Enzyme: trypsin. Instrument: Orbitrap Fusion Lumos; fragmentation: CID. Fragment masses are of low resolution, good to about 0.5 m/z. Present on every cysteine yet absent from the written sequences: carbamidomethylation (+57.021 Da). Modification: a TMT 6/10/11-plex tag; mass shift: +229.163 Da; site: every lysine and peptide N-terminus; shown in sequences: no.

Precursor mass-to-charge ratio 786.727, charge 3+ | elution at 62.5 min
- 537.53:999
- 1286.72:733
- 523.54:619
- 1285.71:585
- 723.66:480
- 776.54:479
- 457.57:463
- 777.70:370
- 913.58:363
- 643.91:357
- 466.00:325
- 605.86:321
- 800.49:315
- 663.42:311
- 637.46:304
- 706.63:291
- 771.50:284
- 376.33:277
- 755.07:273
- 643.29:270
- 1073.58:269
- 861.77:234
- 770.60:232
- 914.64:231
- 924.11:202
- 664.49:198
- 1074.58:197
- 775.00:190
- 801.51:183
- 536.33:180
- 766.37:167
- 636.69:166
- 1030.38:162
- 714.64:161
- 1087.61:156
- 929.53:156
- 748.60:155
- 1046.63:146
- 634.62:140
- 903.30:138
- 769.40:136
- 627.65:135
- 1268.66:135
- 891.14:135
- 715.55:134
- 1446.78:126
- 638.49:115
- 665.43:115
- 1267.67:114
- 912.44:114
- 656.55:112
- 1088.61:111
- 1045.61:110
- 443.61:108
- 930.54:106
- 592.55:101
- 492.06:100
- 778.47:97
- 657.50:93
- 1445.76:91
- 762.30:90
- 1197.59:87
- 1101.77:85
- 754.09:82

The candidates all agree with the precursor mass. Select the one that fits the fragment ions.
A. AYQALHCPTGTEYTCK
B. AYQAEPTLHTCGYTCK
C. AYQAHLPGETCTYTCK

Option A. A count of matched b and y ions gives 22 for A, 7 for B and 11 for C.

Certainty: firm
Fragment assignments:
376.33 y1
457.57 b6^2
536.33 y2
537.53 b7^2
636.69 b9^2
637.46 y3
638.49 y3 M+1
643.29 y9^2
663.42 b4
706.63 b11-H2O^2
723.66 y10^2
776.54 b5
800.49 y4
801.51 y4 M+1
861.77 b13^2
913.58 b6
914.64 b6 M+1
929.53 y5
930.54 y5 M+1
1045.61 a7
1073.58 b7
1074.58 b7 M+1
1087.61 y7
1088.61 y7 M+1
1267.67 y9-H2O
1268.66 y9-NH3
1285.71 y9
1445.76 y10